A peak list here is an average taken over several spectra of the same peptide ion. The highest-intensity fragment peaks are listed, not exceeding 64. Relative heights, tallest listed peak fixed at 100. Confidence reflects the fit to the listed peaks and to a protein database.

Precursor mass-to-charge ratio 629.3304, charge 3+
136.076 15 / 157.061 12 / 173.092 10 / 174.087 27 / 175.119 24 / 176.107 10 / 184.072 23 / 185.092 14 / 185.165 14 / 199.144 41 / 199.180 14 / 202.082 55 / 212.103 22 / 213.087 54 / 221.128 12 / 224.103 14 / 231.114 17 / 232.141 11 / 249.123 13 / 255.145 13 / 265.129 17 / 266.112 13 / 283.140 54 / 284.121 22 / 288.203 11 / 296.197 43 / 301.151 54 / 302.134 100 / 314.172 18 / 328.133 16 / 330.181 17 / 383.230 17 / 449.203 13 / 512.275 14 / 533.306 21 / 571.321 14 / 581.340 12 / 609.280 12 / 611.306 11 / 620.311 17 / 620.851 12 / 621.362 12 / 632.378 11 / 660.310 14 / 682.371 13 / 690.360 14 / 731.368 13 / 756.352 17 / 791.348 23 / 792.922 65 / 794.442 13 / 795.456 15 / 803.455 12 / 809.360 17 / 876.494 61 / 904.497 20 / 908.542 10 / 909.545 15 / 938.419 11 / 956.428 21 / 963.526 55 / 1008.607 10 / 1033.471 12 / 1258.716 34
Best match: NSVPNDPK[+71.0371]SPFVTSGIR, 99%
Molecular formula: C82H132N24O27; Calculated mass: 1884.9694 Da; Bond coverage: 8 of 16; Protein: Serine hydroxymethyltransferase (glyA, P0A825); Position in protein: 347-363; Protein's organism: Escherichia coli
Fragment assignments: a2 at 174.087, y1 at 175.119, b2-H2O at 184.072, b2 at 202.082, b3-H2O at 283.140, b3-NH3 at 284.121, y2 at 288.203, b3 at 301.151, y5 at 533.306, y6 at 632.378, y8 at 876.494, y9 at 963.526

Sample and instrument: Material from Escherichia coli was analysed. Fragmentation mode: HCD.